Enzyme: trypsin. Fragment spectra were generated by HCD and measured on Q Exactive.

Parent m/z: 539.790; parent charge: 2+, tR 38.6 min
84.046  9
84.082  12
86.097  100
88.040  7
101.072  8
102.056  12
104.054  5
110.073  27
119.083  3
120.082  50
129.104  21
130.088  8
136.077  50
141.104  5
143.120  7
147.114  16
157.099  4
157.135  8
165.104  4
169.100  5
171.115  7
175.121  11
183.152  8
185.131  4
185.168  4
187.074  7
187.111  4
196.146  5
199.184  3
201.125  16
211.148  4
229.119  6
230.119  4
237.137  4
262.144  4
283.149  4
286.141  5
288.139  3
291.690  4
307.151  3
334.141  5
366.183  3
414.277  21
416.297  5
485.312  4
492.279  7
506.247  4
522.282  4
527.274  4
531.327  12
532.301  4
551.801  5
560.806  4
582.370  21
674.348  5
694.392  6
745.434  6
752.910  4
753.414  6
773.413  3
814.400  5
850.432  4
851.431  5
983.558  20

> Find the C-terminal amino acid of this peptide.
Lysine, symbol K.

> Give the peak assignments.
y1 +K (147.114), y4 +PGL (414.277), y5 +A (485.312), y6 +P (582.370), y6^2 (291.690), y7 +Y (745.434), b2 +EG (187.074), b3 +F (334.141), y1-H2O (129.104), y1-NH3 (130.088), a1 (102.056), PA-CO internal (141.104), GL-CO internal (143.120), PA internal (169.100), GL internal (171.115), imm. E-H2O (84.046), imm. K-NH3 (84.082), imm. L/I (86.097), imm. F (120.082), imm. Y (136.077)

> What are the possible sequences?
EGFYPAPGLK
P(correct): 99%

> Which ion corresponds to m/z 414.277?
The identity of the m/z 414.277 peak is y4: the last 4 residues (PGLK), charge 1+.

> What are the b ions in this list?
b2 and b3.